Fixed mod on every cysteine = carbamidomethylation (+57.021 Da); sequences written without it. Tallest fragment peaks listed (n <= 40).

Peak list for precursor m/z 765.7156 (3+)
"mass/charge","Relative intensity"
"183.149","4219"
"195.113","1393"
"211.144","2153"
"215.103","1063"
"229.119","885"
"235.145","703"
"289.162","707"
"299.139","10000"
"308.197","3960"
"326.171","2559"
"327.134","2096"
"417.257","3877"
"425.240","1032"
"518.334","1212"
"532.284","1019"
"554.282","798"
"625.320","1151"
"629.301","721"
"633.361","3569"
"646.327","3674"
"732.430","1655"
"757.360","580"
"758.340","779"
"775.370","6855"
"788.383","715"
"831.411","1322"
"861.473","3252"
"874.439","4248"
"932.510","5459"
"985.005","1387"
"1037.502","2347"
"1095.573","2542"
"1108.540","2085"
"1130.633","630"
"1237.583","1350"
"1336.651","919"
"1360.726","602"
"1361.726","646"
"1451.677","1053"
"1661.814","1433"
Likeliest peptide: YYPPLPIDVEAYVENDNRK
Estimated confidence: confident, 99%
Molecular formula: C105H155N25O33
Mass error: +1.3 ppm
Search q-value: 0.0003
Precursor neutral mass: 2294.125 Da
Order not shown by the fragments: P3-L5, P6-I7, N17-K19
Identified fragments: y3 at 417.257, y4 at 532.284, y5 at 646.327, y6 at 775.370, y7 at 874.439, y8 at 1037.502, y9 at 1108.540, y10 at 1237.583, y11 at 1336.651, y12 at 1451.677, y14 at 1661.814, y14++ at 831.411, y17++ at 985.005, b2 at 327.134, y5-NH3 at 629.301, y6-H2O at 757.360, y6-NH3 at 758.340, a2 at 299.139, int(PL-CO) at 183.149, int(PP) at 195.113, int(PL) at 211.144, int(DV) at 215.103, int(ID) at 229.119, int(PPL) at 308.197, int(PID) at 326.171, int(PIDV) at 425.240, int(PPLPI) at 518.334, int(PIDVE) at 554.282, int(PIDVEA) at 625.320, int(PPLPID) at 633.361

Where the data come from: Enzyme used for proteolysis: trypsin. Data were collected on Q Exactive.